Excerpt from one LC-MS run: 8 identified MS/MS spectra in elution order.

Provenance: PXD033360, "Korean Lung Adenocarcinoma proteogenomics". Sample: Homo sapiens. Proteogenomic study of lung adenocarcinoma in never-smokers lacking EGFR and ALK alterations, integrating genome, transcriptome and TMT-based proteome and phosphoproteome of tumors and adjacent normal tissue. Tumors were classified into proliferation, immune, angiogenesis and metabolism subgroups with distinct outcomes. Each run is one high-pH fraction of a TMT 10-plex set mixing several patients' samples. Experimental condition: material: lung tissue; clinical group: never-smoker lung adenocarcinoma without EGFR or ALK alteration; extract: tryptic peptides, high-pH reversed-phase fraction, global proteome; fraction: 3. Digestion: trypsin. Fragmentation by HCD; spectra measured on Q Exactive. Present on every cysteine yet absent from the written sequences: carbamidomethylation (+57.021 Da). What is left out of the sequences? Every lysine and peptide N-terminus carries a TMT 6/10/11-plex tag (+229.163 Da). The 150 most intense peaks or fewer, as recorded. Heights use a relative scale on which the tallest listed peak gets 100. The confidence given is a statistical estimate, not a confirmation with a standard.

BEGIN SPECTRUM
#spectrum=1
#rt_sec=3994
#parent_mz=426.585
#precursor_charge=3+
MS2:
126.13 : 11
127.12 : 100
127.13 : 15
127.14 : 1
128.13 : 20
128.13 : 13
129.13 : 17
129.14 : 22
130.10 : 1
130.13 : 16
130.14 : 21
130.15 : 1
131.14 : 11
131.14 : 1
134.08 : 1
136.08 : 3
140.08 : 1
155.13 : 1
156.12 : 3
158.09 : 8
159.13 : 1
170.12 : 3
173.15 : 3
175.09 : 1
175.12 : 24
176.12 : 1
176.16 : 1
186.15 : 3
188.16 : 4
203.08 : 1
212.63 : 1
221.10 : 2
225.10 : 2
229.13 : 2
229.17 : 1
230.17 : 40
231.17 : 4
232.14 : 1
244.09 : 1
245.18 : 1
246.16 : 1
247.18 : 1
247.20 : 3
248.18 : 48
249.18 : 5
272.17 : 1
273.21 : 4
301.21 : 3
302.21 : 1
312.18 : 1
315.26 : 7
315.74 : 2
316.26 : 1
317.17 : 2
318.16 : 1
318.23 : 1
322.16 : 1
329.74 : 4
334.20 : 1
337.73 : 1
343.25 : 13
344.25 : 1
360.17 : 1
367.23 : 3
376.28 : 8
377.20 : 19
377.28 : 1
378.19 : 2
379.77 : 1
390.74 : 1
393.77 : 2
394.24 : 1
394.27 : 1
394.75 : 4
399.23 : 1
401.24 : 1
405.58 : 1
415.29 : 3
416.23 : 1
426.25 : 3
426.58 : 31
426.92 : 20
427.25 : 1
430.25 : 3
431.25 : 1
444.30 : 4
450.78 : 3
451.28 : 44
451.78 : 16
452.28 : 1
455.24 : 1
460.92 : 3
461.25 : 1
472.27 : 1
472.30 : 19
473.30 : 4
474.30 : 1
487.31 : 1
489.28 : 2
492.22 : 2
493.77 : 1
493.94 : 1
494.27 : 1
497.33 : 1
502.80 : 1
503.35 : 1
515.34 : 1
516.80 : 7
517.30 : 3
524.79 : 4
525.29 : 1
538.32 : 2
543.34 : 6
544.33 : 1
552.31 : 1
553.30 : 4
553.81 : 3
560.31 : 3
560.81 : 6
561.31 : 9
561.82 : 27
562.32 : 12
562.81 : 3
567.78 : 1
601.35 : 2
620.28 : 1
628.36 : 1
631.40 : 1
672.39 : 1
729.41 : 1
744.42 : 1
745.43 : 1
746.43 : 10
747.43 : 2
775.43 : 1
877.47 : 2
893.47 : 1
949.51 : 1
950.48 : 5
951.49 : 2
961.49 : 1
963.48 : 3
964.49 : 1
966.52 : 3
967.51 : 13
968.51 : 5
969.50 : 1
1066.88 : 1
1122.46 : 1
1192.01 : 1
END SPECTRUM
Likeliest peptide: AKQDMAR
Confidence: 0.99
Not ruled out: -
Backbone bonds with an ion: 6 of 6
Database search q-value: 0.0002
Precursor neutral mass: 1276.733 Da
Order taken from the database: none
Ions assigned: 175.12 [y(1)]; 246.16 [y(2)]; 377.20 [y(3)]; 492.22 [y(4)]; 620.28 [y(5)]; 489.28 [y(6)++]; 301.21 [b(1)]; 329.74 [b(2)++]; 393.77 [b(3)++]; 451.28 [b(4)++]; 516.80 [b(5)++]; 552.31 [b(6)++]; 158.09 [y(1)-NH3]; 229.13 [y(2)-NH3]; 360.17 [y(3)-NH3]; 273.21 [a(1)]; 426.58 [prec+++]; 601.35 [internal KQD]; 230.17 [tag ion]; 126.13 [reporter ion]; 127.12 [reporter ion]; 127.13 [reporter ion]; 127.14 [reporter ion]; 128.13 [reporter ion]; 128.13 [reporter ion]; 129.13 [reporter ion]; 129.14 [reporter ion]; 130.13 [reporter ion]; 130.14 [reporter ion]; 130.15 [reporter ion]; 131.14 [reporter ion]; 131.14 [reporter ion]; 176.12 [y(1) isotope]; 231.17 [tag ion isotope]; 302.21 [b(1) isotope]; 394.27 [b(3)++ isotope]; 426.92 [prec+++ isotope]; 427.25 [prec+++ 2nd isotope]; 451.78 [b(4)++ isotope]; 452.28 [b(4)++ 2nd isotope]; 517.30 [b(5)++ isotope]

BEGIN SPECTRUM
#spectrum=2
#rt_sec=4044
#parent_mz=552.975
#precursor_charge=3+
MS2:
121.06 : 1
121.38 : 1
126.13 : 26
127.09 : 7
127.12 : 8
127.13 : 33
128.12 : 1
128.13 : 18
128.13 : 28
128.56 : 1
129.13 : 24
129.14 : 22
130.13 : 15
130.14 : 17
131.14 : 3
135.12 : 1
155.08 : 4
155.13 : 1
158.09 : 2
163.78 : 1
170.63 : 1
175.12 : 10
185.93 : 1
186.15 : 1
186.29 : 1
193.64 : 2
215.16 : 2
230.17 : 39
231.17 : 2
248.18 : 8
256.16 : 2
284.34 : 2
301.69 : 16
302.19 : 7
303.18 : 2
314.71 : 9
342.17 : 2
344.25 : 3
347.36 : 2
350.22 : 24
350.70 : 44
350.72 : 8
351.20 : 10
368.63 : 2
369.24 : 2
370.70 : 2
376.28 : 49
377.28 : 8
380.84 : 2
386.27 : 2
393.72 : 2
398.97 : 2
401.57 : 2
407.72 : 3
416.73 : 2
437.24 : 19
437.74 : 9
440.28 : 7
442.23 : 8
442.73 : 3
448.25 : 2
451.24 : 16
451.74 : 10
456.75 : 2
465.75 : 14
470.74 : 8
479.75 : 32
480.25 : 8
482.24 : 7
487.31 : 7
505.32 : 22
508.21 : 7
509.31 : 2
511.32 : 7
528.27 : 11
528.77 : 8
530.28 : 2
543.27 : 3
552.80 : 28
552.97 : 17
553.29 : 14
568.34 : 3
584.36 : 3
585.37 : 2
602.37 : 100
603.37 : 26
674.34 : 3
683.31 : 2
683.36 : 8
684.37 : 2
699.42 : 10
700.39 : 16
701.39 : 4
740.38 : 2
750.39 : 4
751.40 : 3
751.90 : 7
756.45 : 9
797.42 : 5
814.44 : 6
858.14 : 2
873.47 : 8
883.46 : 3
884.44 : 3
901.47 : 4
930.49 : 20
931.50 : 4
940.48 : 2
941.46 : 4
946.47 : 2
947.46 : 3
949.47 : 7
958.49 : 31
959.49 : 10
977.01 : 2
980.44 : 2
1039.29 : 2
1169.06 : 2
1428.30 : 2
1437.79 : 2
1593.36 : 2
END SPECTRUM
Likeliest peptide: RAAGDGGSGPPEK
Confidence: 0.99
Not ruled out: -
Backbone bonds with an ion: 8 of 12
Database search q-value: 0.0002
Precursor neutral mass: 1655.903 Da
Order taken from the database: A2-D5
Ions assigned: 376.28 [y(1)]; 505.32 [y(2)]; 602.37 [y(3)]; 301.69 [y(3)++]; 699.42 [y(4)]; 350.22 [y(4)++]; 756.45 [y(5)]; 386.27 [b(1)]; 193.64 [b(1)++]; 700.39 [b(5)]; 350.70 [b(5)++]; 814.44 [b(7)]; 407.72 [b(7)++]; 901.47 [b(8)]; 451.24 [b(8)++]; 958.49 [b(9)]; 479.75 [b(9)++]; 528.27 [b(10)++]; 487.31 [y(2)-H2O]; 584.36 [y(3)-H2O]; 440.28 [b(2)-NH3]; 511.32 [b(3)-NH3]; 256.16 [b(3)-NH3++]; 568.34 [b(4)-NH3]; 683.36 [b(5)-NH3]; 740.38 [b(6)-NH3]; 370.70 [b(6)-NH3++]; 797.42 [b(7)-NH3]; 883.46 [b(8)-H2O]; 884.44 [b(8)-NH3]; 442.23 [b(8)-H2O++]; 940.48 [b(9)-H2O]; 941.46 [b(9)-NH3]; 470.74 [b(9)-H2O++]; 873.47 [a(8)]; 930.49 [a(9)]; 552.97 [prec+++]; 127.09 [internal GP-CO]; 155.08 [internal GP]; 230.17 [tag ion]; 126.13 [reporter ion]; 127.12 [reporter ion]; 127.13 [reporter ion]; 128.12 [reporter ion]; 128.13 [reporter ion]; 128.13 [reporter ion]; 129.13 [reporter ion]; 129.14 [reporter ion]; 130.13 [reporter ion]; 130.14 [reporter ion]; 131.14 [reporter ion]; 231.17 [tag ion isotope]; 302.19 [y(3)++ isotope]; 350.72 [y(4)++ isotope]; 351.20 [b(5)++ isotope]; 377.28 [y(1) isotope]; 442.73 [b(8)-H2O++ isotope]; 451.74 [b(8)++ isotope]; 480.25 [b(9)++ isotope]; 528.77 [b(10)++ isotope]; 585.37 [y(3)-H2O isotope]; 603.37 [y(3) isotope]; 684.37 [b(5)-NH3 isotope]; 701.39 [b(5) isotope]; 931.50 [a(9) isotope]; 959.49 [b(9) isotope]

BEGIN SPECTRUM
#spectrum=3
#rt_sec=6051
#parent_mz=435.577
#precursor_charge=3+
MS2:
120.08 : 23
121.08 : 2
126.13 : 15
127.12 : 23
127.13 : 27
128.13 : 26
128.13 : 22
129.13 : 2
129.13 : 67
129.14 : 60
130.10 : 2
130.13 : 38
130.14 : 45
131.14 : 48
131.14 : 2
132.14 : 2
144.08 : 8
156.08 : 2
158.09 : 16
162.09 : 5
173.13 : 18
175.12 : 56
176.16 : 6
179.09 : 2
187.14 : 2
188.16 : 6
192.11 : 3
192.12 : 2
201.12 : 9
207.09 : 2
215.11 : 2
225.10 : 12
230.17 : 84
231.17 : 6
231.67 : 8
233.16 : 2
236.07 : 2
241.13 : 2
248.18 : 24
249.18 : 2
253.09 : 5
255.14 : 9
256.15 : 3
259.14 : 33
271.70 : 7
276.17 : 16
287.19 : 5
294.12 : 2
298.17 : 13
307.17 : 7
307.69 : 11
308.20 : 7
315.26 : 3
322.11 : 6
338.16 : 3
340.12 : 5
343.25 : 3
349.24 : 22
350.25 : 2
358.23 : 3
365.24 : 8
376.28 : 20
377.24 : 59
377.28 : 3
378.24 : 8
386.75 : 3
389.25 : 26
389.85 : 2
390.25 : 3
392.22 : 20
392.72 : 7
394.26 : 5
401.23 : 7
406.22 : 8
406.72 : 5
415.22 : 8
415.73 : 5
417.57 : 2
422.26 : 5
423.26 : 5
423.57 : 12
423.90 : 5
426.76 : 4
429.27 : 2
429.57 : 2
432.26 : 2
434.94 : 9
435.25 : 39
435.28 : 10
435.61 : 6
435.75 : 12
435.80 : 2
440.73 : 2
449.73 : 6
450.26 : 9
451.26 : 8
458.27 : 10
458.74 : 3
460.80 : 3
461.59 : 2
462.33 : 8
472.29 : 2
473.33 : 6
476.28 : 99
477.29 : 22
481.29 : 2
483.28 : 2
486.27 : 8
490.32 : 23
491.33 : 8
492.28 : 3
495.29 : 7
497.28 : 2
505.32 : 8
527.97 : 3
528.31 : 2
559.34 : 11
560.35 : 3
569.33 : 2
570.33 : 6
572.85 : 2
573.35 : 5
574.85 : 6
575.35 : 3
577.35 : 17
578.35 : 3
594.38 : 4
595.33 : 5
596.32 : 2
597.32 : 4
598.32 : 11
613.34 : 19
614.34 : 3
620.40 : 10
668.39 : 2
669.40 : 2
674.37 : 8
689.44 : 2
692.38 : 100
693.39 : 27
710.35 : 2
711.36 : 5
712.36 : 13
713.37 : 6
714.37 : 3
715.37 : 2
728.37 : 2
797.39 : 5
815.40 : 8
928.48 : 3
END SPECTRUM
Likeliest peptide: FISDHSITR
Confidence: 0.99
Not ruled out: -
Backbone bonds with an ion: 8 of 8
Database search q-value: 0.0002
Precursor neutral mass: 1303.709 Da
Order taken from the database: none
Ions assigned: 175.12 [y(1)]; 276.17 [y(2)]; 389.25 [y(3)]; 476.28 [y(4)]; 613.34 [y(5)]; 307.17 [y(5)++]; 728.37 [y(6)]; 815.40 [y(7)]; 928.48 [y(8)]; 377.24 [b(1)]; 490.32 [b(2)]; 577.35 [b(3)]; 692.38 [b(4)]; 415.22 [b(5)++]; 458.74 [b(6)++]; 158.09 [y(1)-NH3]; 259.14 [y(2)-NH3]; 458.27 [y(4)-H2O]; 595.33 [y(5)-H2O]; 298.17 [y(5)-H2O++]; 710.35 [y(6)-H2O]; 797.39 [y(7)-H2O]; 559.34 [b(3)-H2O]; 674.37 [b(4)-H2O]; 406.22 [b(5)-H2O++]; 449.73 [b(6)-H2O++]; 349.24 [a(1)]; 462.33 [a(2)]; 429.57 [prec-H2O+++]; 173.13 [internal IS-CO]; 201.12 [internal IS]; 207.09 [internal HS-H2O]; 225.10 [internal HS]; 253.09 [internal DH]; 322.11 [internal SDH-H2O]; 340.12 [internal SDH]; 120.08 [immonium F]; 230.17 [tag ion]; 126.13 [reporter ion]; 127.12 [reporter ion]; 127.13 [reporter ion]; 128.13 [reporter ion]; 128.13 [reporter ion]; 129.13 [reporter ion]; 129.13 [reporter ion]; 129.14 [reporter ion]; 130.13 [reporter ion]; 130.14 [reporter ion]; 131.14 [reporter ion]; 131.14 [reporter ion]; 121.08 [immonium F isotope]; 132.14 [reporter ion isotope]; 231.17 [tag ion isotope]; 350.25 [a(1) isotope]; 378.24 [b(1) isotope]; 390.25 [y(3) isotope]; 406.72 [b(5)-H2O++ isotope]; 415.73 [b(5)++ isotope]; 477.29 [y(4) isotope]; 491.33 [b(2) isotope]; 560.35 [b(3)-H2O isotope]; 578.35 [b(3) isotope]; 614.34 [y(5) isotope]; 693.39 [b(4) isotope]

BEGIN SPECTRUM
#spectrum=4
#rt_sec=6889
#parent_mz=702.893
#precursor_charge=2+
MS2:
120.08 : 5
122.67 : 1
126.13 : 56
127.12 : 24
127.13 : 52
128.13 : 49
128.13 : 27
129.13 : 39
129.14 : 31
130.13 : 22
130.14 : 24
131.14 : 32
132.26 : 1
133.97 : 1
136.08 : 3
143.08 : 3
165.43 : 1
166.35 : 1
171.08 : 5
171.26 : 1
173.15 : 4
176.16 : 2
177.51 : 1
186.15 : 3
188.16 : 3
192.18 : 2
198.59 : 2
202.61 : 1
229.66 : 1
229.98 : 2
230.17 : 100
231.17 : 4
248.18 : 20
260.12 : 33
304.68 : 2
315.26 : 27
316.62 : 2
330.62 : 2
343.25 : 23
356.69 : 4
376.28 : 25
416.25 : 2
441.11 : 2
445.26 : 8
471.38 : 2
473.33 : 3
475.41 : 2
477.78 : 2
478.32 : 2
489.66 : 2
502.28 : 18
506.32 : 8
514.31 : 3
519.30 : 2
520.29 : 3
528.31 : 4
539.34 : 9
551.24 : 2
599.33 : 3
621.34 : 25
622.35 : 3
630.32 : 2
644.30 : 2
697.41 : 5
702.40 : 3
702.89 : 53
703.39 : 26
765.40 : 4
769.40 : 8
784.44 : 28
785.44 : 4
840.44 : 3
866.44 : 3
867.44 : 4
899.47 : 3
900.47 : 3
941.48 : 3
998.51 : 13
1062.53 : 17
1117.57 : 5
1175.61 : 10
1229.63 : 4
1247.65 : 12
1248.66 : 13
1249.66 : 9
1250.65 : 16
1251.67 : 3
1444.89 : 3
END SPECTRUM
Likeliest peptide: IYDSGTYK
Confidence: 0.99
Not ruled out: -
Backbone bonds with an ion: 7 of 7
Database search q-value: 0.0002
Precursor neutral mass: 1403.771 Da
Order taken from the database: none
Ions assigned: 376.28 [y(1)]; 539.34 [y(2)]; 697.41 [y(4)]; 784.44 [y(5)]; 899.47 [y(6)]; 1062.53 [y(7)]; 343.25 [b(1)]; 506.32 [b(2)]; 621.34 [b(3)]; 765.40 [b(5)]; 866.44 [b(6)]; 315.26 [a(1)]; 478.32 [a(2)]; 702.89 [prec++]; 136.08 [immonium Y]; 230.17 [tag ion]; 126.13 [reporter ion]; 127.12 [reporter ion]; 127.13 [reporter ion]; 128.13 [reporter ion]; 128.13 [reporter ion]; 129.13 [reporter ion]; 129.14 [reporter ion]; 130.13 [reporter ion]; 130.14 [reporter ion]; 131.14 [reporter ion]; 231.17 [tag ion isotope]; 622.35 [b(3) isotope]; 703.39 [prec++ isotope]; 785.44 [y(5) isotope]; 900.47 [y(6) isotope]

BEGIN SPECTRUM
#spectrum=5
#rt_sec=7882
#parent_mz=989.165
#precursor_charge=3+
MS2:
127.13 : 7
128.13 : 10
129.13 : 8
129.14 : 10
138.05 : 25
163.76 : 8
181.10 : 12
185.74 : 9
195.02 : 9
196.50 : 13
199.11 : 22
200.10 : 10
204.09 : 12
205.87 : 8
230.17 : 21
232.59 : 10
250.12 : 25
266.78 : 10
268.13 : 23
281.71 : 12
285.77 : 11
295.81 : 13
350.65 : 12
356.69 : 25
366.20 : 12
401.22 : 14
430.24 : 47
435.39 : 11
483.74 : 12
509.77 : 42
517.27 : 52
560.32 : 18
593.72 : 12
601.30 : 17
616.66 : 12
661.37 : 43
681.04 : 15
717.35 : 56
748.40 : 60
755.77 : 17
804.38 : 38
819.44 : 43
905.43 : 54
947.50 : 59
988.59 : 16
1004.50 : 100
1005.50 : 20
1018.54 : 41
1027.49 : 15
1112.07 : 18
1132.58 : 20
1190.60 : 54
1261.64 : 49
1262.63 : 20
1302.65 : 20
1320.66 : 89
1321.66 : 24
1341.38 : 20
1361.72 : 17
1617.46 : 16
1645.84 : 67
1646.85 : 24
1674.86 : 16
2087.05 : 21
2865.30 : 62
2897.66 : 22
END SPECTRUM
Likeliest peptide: GTTATSAQANSTPTSVASVVTSAESPASR
Confidence: 0.99
Not ruled out: -
Backbone bonds with an ion: 16 of 28
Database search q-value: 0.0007
Precursor neutral mass: 2964.473 Da
Order taken from the database: G1-A4, S11-T12, P13-V16, S18-V19, A23-E24, P26-R29
Ions assigned: 430.24 [y(4)]; 517.27 [y(5)]; 717.35 [y(7)]; 804.38 [y(8)]; 905.43 [y(9)]; 1004.50 [y(10)]; 1190.60 [y(12)]; 1261.64 [y(13)]; 1645.84 [y(17)]; 560.32 [b(4)]; 661.37 [b(5)]; 748.40 [b(6)]; 819.44 [b(7)]; 947.50 [b(8)]; 1018.54 [b(9)]; 1132.58 [b(10)]; 1320.66 [b(12)]; 1302.65 [b(12)-H2O]; 181.10 [internal TP-H2O]; 199.11 [internal TP]; 200.10 [internal AQ]; 230.17 [tag ion]; 127.13 [reporter ion]; 128.13 [reporter ion]; 129.13 [reporter ion]; 129.14 [reporter ion]; 1005.50 [y(10) isotope]; 1262.63 [y(13) isotope]; 1321.66 [b(12) isotope]; 1646.85 [y(17) isotope]

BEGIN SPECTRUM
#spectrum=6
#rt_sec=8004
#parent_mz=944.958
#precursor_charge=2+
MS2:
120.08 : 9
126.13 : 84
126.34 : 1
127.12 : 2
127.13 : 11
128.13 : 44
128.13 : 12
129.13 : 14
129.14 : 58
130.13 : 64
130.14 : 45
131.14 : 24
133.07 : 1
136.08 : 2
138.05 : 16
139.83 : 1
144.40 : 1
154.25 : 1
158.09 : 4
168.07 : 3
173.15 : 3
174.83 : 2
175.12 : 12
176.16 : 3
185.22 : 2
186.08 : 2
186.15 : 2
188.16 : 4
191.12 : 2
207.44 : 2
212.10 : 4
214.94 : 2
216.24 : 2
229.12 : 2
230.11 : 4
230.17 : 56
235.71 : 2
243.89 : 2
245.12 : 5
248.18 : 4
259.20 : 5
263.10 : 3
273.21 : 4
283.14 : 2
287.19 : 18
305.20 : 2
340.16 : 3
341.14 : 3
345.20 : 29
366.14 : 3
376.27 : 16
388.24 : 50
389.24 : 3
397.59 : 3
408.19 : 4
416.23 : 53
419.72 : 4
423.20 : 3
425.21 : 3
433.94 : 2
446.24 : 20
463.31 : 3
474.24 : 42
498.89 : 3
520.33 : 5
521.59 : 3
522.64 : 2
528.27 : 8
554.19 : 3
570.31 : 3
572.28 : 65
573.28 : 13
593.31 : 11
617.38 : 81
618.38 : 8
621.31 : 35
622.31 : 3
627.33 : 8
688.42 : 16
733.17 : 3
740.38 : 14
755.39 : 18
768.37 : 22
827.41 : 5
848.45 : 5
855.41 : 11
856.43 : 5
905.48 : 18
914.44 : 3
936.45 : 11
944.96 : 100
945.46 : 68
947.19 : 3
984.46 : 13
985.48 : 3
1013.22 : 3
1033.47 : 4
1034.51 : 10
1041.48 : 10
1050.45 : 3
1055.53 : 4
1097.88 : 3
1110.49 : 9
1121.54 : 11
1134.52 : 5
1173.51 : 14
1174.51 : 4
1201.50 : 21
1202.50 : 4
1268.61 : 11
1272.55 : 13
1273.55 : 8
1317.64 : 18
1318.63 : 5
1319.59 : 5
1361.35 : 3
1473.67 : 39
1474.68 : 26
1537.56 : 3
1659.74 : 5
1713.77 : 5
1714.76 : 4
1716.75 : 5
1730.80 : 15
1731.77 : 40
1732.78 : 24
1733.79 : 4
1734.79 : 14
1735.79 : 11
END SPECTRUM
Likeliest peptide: GEPGGQTQAFDFYSR
Confidence: 0.99
Not ruled out: -
Backbone bonds with an ion: 10 of 14
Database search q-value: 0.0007
Precursor neutral mass: 1887.901 Da
Order taken from the database: P3-G4, Q8-A9, F10-D11, Y13-S14
Ions assigned: 175.12 [y(1)]; 425.21 [y(3)]; 572.28 [y(4)]; 1033.47 [y(8)]; 1134.52 [y(9)]; 1319.59 [y(11)]; 1473.67 [y(13)]; 287.19 [b(1)]; 416.23 [b(2)]; 570.31 [b(4)]; 627.33 [b(5)]; 755.39 [b(6)]; 856.43 [b(7)]; 1055.53 [b(9)]; 1317.64 [b(11)]; 158.09 [y(1)-NH3]; 245.12 [y(2)-NH3]; 408.19 [y(3)-NH3]; 259.20 [a(1)]; 388.24 [a(2)]; 936.45 [prec-NH3++]; 944.96 [prec++]; 212.10 [internal PGG]; 340.16 [internal PGGQ]; 341.14 [internal EPGG]; 120.08 [immonium F]; 136.08 [immonium Y]; 230.17 [tag ion]; 126.13 [reporter ion]; 127.12 [reporter ion]; 127.13 [reporter ion]; 128.13 [reporter ion]; 128.13 [reporter ion]; 129.13 [reporter ion]; 129.14 [reporter ion]; 130.13 [reporter ion]; 130.14 [reporter ion]; 131.14 [reporter ion]; 389.24 [a(2) isotope]; 573.28 [y(4) isotope]; 945.46 [prec++ isotope]; 1474.68 [y(13) isotope]

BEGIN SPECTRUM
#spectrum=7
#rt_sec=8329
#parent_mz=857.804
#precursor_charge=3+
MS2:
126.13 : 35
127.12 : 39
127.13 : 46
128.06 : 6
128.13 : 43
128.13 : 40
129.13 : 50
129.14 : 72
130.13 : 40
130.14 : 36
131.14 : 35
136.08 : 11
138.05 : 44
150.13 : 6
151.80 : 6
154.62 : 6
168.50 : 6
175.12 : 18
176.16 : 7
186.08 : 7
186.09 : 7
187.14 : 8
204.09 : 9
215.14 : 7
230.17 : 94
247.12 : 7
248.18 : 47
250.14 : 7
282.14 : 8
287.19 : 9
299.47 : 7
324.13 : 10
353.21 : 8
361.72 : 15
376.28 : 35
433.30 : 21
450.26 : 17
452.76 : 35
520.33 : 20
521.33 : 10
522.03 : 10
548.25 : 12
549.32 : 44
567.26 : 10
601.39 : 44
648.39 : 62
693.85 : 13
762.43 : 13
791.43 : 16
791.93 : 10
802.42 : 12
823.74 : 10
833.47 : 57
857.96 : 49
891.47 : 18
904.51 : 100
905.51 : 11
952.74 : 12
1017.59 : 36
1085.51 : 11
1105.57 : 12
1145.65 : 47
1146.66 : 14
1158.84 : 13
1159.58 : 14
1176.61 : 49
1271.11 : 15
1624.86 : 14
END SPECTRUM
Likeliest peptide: GYVVGQALQLHADVENQSGK
Confidence: 0.99
Not ruled out: -
Backbone bonds with an ion: 16 of 19
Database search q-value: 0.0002
Precursor neutral mass: 2570.390 Da
Order taken from the database: G5-Q6, L10-H11, N16-Q17
Ions assigned: 376.28 [y(1)]; 433.30 [y(2)]; 520.33 [y(3)]; 762.43 [y(5)]; 891.47 [y(6)]; 1105.57 [y(8)]; 1176.61 [y(9)]; 287.19 [b(1)]; 450.26 [b(2)]; 549.32 [b(3)]; 648.39 [b(4)]; 833.47 [b(6)]; 904.51 [b(7)]; 1017.59 [b(8)]; 1145.65 [b(9)]; 791.43 [b(13)++]; 1159.58 [y(9)-NH3]; 186.09 [internal GQ]; 324.13 [internal HAD]; 136.08 [immonium Y]; 230.17 [tag ion]; 126.13 [reporter ion]; 127.12 [reporter ion]; 127.13 [reporter ion]; 128.13 [reporter ion]; 128.13 [reporter ion]; 129.13 [reporter ion]; 129.14 [reporter ion]; 130.13 [reporter ion]; 130.14 [reporter ion]; 131.14 [reporter ion]; 521.33 [y(3) isotope]; 905.51 [b(7) isotope]; 1146.66 [b(9) isotope]

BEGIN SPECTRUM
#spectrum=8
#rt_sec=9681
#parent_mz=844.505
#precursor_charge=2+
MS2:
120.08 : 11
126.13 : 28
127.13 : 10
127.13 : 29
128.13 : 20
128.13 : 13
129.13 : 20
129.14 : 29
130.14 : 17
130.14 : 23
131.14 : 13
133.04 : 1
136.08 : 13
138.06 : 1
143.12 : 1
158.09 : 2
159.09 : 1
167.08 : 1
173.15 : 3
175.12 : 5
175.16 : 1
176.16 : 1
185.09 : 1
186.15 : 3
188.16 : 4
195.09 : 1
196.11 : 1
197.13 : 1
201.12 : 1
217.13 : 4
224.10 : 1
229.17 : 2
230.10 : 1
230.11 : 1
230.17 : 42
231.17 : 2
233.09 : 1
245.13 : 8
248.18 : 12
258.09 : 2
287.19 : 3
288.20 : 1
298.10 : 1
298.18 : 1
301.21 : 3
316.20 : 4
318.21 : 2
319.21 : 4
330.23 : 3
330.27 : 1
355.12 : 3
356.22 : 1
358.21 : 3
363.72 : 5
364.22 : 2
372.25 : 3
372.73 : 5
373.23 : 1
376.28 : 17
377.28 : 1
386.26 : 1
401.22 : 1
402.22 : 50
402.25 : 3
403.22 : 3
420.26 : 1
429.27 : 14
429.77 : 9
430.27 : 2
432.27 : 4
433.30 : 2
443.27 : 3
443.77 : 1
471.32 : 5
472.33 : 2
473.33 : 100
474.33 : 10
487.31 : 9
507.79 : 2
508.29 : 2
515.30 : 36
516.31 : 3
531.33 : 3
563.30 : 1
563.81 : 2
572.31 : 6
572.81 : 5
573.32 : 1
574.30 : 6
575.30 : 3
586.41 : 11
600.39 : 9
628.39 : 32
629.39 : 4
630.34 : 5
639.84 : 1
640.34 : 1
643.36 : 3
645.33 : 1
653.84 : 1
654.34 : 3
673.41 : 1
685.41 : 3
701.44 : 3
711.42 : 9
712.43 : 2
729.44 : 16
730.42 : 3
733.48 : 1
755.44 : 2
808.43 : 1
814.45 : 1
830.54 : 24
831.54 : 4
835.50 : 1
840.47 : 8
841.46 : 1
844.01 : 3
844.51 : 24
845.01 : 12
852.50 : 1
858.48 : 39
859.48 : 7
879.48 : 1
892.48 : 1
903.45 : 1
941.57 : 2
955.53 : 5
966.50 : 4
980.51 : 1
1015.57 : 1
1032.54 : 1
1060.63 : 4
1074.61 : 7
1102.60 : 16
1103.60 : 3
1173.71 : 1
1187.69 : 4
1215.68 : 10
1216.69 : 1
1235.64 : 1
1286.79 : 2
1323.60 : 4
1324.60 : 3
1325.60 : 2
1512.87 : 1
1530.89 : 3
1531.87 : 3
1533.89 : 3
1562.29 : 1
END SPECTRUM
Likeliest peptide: GDLITEPFLPK
Confidence: 0.99
Not ruled out: -
Backbone bonds with an ion: 10 of 10
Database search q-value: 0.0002
Precursor neutral mass: 1686.995 Da
Order taken from the database: none
Ions assigned: 376.28 [y(1)]; 473.33 [y(2)]; 586.41 [y(3)]; 733.48 [y(4)]; 830.54 [y(5)]; 1060.63 [y(7)]; 1173.71 [y(8)]; 1286.79 [y(9)]; 287.19 [b(1)]; 402.22 [b(2)]; 515.30 [b(3)]; 628.39 [b(4)]; 729.44 [b(5)]; 858.48 [b(6)]; 955.53 [b(7)]; 1102.60 [b(8)]; 1215.68 [b(9)]; 941.57 [y(6)-H2O]; 711.42 [b(5)-H2O]; 840.47 [b(6)-H2O]; 487.31 [a(3)]; 600.39 [a(4)]; 701.44 [a(5)]; 1074.61 [a(8)]; 1187.69 [a(9)]; 835.50 [prec-H2O++]; 844.51 [prec++]; 217.13 [internal PF-CO]; 245.13 [internal PF]; 358.21 [internal PFL]; 120.08 [immonium F]; 230.17 [tag ion]; 126.13 [reporter ion]; 127.13 [reporter ion]; 127.13 [reporter ion]; 128.13 [reporter ion]; 128.13 [reporter ion]; 129.13 [reporter ion]; 129.14 [reporter ion]; 130.14 [reporter ion]; 130.14 [reporter ion]; 131.14 [reporter ion]; 231.17 [tag ion isotope]; 377.28 [y(1) isotope]; 403.22 [b(2) isotope]; 474.33 [y(2) isotope]; 516.31 [b(3) isotope]; 629.39 [b(4) isotope]; 712.43 [b(5)-H2O isotope]; 831.54 [y(5) isotope]; 845.01 [prec++ isotope]; 859.48 [b(6) isotope]; 1103.60 [b(8) isotope]; 1216.69 [b(9) isotope]